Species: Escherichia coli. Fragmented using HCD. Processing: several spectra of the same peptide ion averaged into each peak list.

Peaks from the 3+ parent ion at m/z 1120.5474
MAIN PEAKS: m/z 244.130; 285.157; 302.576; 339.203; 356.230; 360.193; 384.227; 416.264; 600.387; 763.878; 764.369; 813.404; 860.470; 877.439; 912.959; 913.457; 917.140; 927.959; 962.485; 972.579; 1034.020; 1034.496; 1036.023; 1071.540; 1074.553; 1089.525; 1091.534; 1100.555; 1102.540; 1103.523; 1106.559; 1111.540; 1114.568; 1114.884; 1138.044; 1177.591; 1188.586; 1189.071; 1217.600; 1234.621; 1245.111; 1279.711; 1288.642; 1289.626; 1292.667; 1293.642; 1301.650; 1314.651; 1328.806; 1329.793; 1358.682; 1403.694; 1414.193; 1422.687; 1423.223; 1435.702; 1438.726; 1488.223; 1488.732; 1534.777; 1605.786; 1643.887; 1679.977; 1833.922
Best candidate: LNVMQNLLT(ph)AHPDVQAVFAQNDEMALGALR (0.90)
Modified residues: phosphorylation on T9
Chemical formula: C142H232N41O47PS2
Calculated monoisotopic mass: 3358.6203 Da
Share of listed intensity explained: 27%
Bonds covered: 11 of 29
Taxon: Escherichia coli
Matched peaks: 416.26 y4; 600.39 y6; 764.37 b13^2; 860.47 y8; 913.46 b16^2; 1071.54 y10-H2O; 1089.53 y10; 1091.53 y20^2; 1114.57 prec-H2O^3; 1114.88 prec-NH3^3; 1217.60 y11; 1288.64 y12; 1289.63 y12 isotope; 1435.70 y13; 1534.78 y14; 1605.79 y15